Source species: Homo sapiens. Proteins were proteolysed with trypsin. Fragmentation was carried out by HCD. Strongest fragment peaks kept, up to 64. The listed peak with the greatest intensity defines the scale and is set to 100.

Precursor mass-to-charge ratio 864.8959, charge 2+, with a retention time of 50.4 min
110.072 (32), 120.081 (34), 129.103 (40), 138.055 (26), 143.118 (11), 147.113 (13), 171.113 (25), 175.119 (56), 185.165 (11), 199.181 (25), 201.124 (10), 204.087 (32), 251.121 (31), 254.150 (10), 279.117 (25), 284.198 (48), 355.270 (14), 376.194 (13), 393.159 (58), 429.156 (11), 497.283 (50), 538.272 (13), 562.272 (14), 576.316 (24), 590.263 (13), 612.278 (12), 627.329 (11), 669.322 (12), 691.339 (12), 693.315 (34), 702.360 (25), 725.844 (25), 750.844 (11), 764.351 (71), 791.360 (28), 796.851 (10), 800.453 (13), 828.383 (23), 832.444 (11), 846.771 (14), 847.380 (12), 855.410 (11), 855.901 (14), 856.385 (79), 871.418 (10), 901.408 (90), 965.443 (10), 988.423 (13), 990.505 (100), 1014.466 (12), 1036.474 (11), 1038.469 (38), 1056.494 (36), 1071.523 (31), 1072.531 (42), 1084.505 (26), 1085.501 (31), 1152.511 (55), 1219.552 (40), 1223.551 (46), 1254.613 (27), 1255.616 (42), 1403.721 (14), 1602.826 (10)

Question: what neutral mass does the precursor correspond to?
Computed: 1727.777 Da. Method: (m/z − 1.00728) × 2.

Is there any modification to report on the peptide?
No.

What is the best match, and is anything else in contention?
FMNLANHHAMWNSR
Confidence in the match: 0.99

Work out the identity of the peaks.
y7 (901.408), p-NH3^2 (856.385), y6 (764.351), b3 (393.159), y1 (175.119), y9 (1152.511), y10 (1223.551), y8 (1038.469), immonium F (120.081), y5 (693.315), immonium H (110.072), a2 (251.121), y13^2 (791.360), b2 (279.117), y12^2 (725.844), b7 (828.383), y4 (562.272), y3 (376.194), y10^2 (612.278), b9 (1036.474), b8 (965.443)

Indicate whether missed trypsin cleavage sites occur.
Zero missed sites.

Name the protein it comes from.
Proteasome adapter and scaffold protein ECM29 (ECPAS, Q5VYK3), residues 1085 to 1098.

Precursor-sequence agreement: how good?
Expected m/z 864.8959; deviation 0.0 ppm.

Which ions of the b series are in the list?
b2, b3, b7, b8 and b9.